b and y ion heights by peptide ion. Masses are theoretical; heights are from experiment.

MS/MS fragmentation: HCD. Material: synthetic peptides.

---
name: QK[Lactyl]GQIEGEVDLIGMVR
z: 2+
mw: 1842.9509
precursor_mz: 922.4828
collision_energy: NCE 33
x: [175.119, 329.182, 386.203, 462.249, 514.262, 575.333, 688.417, 803.444, 835.427, 902.513, 1031.555, 1088.577, 1217.620, 1330.703, 1515.784]
i: [770, 468, 549, 424, 554, 153, 487, 253, 132, 218, 226, 797, 999, 338, 749]
ion: ["y1", "b2", "b3", "y4", "b4", "y5", "y6", "y7", "b15++", "y8", "y9", "y10", "y11", "y12", "y14"]

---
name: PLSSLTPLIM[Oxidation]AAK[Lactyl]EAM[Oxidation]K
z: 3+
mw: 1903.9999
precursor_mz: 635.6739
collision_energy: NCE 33
x: [147.113, 211.144, 294.148, 298.176, 365.185, 383.194, 494.228, 498.292, 599.340, 694.344, 696.393, 765.381, 809.477, 836.418, 922.561, 983.454, 1096.538]
i: [469, 881, 204, 261, 393, 113, 205, 141, 925, 613, 229, 667, 726, 999, 260, 489, 185]
ion: ["y1", "b2", "y2", "b3", "y3", "y6++", "y4", "b5", "b6", "y5", "b7", "y6", "b8", "y7", "b9", "y8", "y9"]

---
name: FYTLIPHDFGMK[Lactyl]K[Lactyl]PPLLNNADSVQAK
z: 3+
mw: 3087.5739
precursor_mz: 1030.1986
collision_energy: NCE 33
x: [147.113, 218.150, 311.139, 412.187, 525.271, 532.309, 683.870, 718.373, 832.416, 946.459, 1059.543, 1269.680, 1322.624, 1366.733]
i: [238, 380, 237, 288, 218, 274, 999, 250, 250, 190, 332, 413, 316, 815]
ion: ["y1", "y2", "b2", "b3", "b4", "y5", "y13++", "y7", "y8", "y9", "y10", "y12", "b11", "y13"]

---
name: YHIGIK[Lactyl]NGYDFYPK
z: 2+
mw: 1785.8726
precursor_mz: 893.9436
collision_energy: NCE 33
x: [147.113, 244.166, 301.130, 407.229, 414.214, 471.235, 554.297, 584.319, 669.324, 784.435, 812.412, 889.409, 898.478, 955.500, 1003.452, 1203.568, 1233.590, 1373.674, 1380.658, 1486.758, 1543.722]
i: [160, 611, 999, 100, 304, 89, 55, 73, 55, 67, 40, 26, 33, 28, 38, 46, 89, 169, 74, 97, 49]
ion: ["y1", "y2", "b2", "y3", "b3", "b4", "y4", "b5", "y5", "b6", "y13++", "y7", "b7", "b8", "y8", "y9", "b10", "y11", "b11", "y12", "b12"]

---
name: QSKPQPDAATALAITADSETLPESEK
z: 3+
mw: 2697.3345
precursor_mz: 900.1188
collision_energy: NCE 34
x: [147.113, 285.156, 363.187, 512.757, 548.275, 589.283, 640.336, 803.415, 923.458, 948.471, 1019.489, 1095.543, 1205.553, 1306.601]
i: [392, 94, 189, 156, 133, 999, 99, 193, 98, 140, 116, 129, 123, 129]
ion: ["y1", "b5++", "y3", "b10++", "b11++", "y5", "b13++", "y7", "b9", "b19++", "y9", "b11", "y11", "y12"]